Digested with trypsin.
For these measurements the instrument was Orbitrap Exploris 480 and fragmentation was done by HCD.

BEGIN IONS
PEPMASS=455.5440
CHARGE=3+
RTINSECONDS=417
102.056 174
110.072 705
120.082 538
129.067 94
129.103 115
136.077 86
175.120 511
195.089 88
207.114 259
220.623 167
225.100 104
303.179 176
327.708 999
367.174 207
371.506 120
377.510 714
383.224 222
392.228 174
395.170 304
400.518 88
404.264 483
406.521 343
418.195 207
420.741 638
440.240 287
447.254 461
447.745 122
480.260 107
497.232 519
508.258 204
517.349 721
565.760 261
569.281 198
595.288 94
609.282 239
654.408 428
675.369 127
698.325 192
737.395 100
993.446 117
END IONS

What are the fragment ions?
377.510 = y10+++ | 110.072 = imm. H | 120.082 = imm. F | 497.232 = y9++ | 175.120 = y1 | 406.521 = y11+++ | 395.170 = internal-EHGA | 440.240 = y4 | 565.760 = y10++ | 207.114 = a2 | 609.282 = y11++ | 418.195 = y7++ | 569.281 = y5 | 698.325 = y6 | 303.179 = y3 | 102.056 = imm. E | 220.623 = y4++ | 993.446 = y9

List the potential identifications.
FSHGTHEEHGAR
Chance of being right: 99%
Other possibilities: none close